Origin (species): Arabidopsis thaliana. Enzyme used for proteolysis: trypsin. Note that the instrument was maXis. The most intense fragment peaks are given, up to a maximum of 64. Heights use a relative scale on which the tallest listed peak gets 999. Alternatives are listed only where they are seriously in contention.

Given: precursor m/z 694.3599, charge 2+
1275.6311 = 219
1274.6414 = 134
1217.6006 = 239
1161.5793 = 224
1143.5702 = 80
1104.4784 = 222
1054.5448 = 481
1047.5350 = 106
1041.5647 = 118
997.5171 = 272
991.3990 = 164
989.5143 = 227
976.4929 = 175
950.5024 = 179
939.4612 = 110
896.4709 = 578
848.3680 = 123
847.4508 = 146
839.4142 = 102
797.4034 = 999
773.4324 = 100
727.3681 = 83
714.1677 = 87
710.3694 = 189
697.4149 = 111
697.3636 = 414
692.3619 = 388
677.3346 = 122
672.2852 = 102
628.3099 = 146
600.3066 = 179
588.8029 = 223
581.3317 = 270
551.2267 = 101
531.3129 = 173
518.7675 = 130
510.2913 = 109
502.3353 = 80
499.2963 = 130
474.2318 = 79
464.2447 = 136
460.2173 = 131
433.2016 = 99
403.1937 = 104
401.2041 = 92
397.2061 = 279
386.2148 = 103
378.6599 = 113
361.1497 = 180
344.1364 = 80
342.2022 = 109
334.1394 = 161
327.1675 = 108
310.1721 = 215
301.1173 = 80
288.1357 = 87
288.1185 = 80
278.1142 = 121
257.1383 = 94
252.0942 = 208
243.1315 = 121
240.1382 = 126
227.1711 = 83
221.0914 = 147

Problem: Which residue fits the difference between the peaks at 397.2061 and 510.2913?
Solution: The separation is 113.0852, consistent with leucine or isoleucine (L/I) at residue mass 113.0841.

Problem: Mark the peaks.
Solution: 310.1721 = y2, 397.2061 = y3, 510.2913 = y4, 581.3317 = y5, 710.3694 = y6, 797.4034 = y7, 896.4709 = y8, 997.5171 = y9, 1054.5448 = y10, 1217.6006 = y11, 692.3619 = y6-H2O, 518.7675 = y10-H2O²⁺, 600.3066 = y11-H2O²⁺, 474.2318 = b5-H2O, 221.0914 = internal GY, 278.1142 = internal GYG, 288.1185 = internal SEA, 401.2041 = internal SEAL

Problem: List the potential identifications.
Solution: {"IGYGTVSEALSYK": 0.99}